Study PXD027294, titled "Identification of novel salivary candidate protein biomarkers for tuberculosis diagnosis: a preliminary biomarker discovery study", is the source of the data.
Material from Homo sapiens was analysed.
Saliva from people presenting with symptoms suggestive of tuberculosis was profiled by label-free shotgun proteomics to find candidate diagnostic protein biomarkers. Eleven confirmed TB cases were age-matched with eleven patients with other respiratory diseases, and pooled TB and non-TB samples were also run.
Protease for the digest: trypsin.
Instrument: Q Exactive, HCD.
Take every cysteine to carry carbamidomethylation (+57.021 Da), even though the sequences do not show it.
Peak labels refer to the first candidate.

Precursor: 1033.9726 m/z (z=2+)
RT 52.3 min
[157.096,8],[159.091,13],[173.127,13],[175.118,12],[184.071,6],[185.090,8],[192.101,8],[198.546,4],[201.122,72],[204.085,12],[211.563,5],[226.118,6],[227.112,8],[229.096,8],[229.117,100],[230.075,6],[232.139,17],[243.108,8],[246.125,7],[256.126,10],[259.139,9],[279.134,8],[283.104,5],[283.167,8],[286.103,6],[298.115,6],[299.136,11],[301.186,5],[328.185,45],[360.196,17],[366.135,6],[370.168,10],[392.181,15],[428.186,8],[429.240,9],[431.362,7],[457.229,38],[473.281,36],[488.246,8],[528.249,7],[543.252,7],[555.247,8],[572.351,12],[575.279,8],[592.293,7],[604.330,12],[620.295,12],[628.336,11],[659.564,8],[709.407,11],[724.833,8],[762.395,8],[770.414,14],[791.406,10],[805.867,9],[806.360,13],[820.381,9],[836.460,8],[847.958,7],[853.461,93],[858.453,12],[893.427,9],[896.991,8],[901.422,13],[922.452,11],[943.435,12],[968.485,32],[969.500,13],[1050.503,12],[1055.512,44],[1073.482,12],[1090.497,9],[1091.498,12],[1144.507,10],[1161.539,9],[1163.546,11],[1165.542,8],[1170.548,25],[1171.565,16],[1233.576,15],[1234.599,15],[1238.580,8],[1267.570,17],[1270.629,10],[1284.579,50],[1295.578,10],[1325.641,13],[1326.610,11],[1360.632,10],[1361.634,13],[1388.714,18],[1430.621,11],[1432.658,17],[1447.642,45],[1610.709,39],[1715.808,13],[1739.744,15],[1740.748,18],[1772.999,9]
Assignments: b2 at 229.117 | y8 at 853.461 | a2 at 201.122 | y12 at 1284.579 | y13 at 1447.642 | b3 at 328.185 | y10 at 1055.512 | y14 at 1610.709 | b4 at 457.229 | y4 at 473.281 | y9 at 968.485 | y11 at 1170.548 | y15+i at 1740.748 | y3 at 360.196 | y12-NH3 at 1267.570 | y2 at 232.139 | y15 at 1739.744 | int. VEY at 392.181 | b5 at 620.295 | y5 at 572.351 | y1 at 175.118 | y6 at 709.407 | y13-NH3 at 1430.621 | y14^2 at 805.867 | a5 at 592.293 | int. ND at 230.075
Putative peptide: DIVEYYNDSN[+0.9840]GSHVLQGR (very strong)
Mods: deamidation on N10
Molecular formula: C88H131N25O33
Precursor error: -1.7 ppm
Bond coverage: 15 of 17
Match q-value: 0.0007
Protein: Zinc-alpha-2-glycoprotein (AZGP1, P25311)
Residues: 103-120
Species: Homo sapiens
Observed mass: 2065.931 Da
Residues the ladder does not order: D1-I2, G11-S12